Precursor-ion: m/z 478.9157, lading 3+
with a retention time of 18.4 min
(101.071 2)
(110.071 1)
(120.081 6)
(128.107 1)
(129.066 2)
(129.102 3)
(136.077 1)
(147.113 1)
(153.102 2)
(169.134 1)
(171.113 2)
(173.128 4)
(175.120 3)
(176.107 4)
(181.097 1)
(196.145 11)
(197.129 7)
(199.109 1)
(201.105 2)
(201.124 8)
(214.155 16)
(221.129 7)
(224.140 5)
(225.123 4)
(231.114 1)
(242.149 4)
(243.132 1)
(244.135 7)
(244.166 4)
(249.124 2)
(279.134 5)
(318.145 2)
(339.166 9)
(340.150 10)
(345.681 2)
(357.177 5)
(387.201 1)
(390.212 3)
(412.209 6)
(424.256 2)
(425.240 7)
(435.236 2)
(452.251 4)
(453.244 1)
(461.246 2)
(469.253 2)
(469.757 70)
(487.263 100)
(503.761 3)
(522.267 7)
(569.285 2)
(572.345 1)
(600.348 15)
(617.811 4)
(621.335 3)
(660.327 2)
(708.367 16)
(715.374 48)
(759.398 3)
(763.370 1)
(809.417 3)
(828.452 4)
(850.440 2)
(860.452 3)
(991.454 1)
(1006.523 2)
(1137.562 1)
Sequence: VTPMGVDYAKEPK
Confidence in the match: good
Calculated monoisotopic mass: 1433.7225 Da
Intensity explained: 10%
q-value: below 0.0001
Neutral mass: 1433.725 Da
Residues whose order the peaks leave open: V1-T2, G5-V6, D7-Y8, A9-E11
Explained peaks: y(1) (147.113); y(2) (244.166); y(5) (572.345); y(7) (850.440); y(9) (1006.523); y(9)++ (503.761); y(10) (1137.562); y(10)++ (569.285); y(11)++ (617.811); y(11)+++ (412.209); b(2) (201.124); y(1)-H2O (129.102); y(4)-H2O++ (242.149); a(2) (173.128); imm Y (136.077)
Probable second peptide in the scan: QIDIPTNR (2+), giving y(1) (175.120); b(3) (357.177); y(3) (390.212); y(4) (487.263); y(5) (600.348); y(6) (715.374)

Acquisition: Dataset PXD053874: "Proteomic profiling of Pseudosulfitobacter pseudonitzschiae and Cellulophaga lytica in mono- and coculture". Species in the dataset: Cellulophaga lytica and Pseudosulfitobacter pseudonitzschiae. Sample details: material: cells from agar colonies; medium: RMAR agar (1.2% agar). Protease for the digest: trypsin. Note that the data were acquired on Orbitrap Exploris 480 with HCD fragmentation.